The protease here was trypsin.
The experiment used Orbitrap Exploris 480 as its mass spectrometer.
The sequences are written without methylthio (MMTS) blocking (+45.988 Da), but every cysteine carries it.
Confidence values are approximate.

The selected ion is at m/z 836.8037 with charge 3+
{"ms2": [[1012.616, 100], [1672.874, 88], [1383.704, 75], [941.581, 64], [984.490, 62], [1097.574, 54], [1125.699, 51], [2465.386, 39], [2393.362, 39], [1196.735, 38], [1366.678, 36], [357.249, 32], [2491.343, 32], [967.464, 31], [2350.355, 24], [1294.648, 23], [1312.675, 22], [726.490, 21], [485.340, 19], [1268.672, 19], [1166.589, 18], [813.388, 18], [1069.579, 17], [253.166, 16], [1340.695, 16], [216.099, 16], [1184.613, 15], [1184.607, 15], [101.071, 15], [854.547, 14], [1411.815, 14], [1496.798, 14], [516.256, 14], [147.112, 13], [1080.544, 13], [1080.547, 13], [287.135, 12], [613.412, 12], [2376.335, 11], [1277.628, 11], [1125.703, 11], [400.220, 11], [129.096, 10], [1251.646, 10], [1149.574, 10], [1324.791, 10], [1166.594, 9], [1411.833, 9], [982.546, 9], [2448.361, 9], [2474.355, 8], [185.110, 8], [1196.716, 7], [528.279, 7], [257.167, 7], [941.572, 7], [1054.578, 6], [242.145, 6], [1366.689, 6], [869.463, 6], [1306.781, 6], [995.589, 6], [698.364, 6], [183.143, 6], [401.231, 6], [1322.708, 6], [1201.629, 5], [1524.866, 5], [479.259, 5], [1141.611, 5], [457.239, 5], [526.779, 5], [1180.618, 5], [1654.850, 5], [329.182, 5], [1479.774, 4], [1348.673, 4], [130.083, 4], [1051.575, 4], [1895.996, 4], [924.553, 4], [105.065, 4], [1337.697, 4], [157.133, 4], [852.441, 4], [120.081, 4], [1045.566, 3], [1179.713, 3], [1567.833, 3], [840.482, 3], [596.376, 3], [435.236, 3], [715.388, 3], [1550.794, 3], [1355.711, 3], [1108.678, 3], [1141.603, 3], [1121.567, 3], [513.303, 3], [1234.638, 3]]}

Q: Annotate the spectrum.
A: [(147.112, "y1"), (357.249, "y3"), (485.340, "y4"), (613.412, "y5"), (726.490, "y6"), (854.547, "y7"), (941.581, "y8"), (1012.616, "y9"), (1125.699, "y10"), (1196.735, "y11"), (1324.791, "y12"), (1411.833, "y13"), (2393.362, "y21"), (516.256, "b4"), (813.388, "b7"), (984.490, "b8"), (1097.574, "b9"), (1184.607, "b10"), (1312.675, "b11"), (1383.704, "b12"), (1496.798, "b13"), (1567.833, "b14"), (1654.850, "b15"), (1895.996, "b17"), (596.376, "y5-NH3"), (924.553, "y8-NH3"), (995.589, "y9-NH3"), (1108.678, "y10-NH3"), (1179.713, "y11-NH3"), (1306.781, "y12-H2O"), (2376.335, "y21-NH3"), (967.464, "b8-NH3"), (1080.547, "b9-NH3"), (1166.594, "b10-H2O"), (1294.648, "b11-H2O"), (1366.678, "b12-NH3"), (1479.774, "b13-NH3"), (1550.794, "b14-NH3"), (1069.579, "a9"), (1355.711, "a12"), (216.099, "internal-SQ"), (287.135, "internal-SQA"), (329.182, "internal-LSQ"), (400.220, "internal-LSQA"), (401.231, "internal-PFR"), (457.239, "internal-SQLQ"), (698.364, "internal-PFRPAE"), (101.071, "immonium Q"), (120.081, "immonium F")]

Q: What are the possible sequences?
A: DPFRPAEK(+43.01)LSQALASQLQKPIK 0.90

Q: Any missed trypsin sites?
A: Zero missed sites.

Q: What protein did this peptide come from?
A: Guanylate cyclase (EOD39_8564, A0A662YZ26, Acipenser ruthenus), residues 1368 to 1389; the same sequence is also encoded elsewhere (other genes: 1).

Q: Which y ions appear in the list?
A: y1, y3, y4, y5, y6, y7, y8, y9, y10, y11, y12, y13 and y21.

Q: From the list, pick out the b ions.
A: b4, b7, b8, b9, b10, b11, b12, b13, b14, b15 and b17.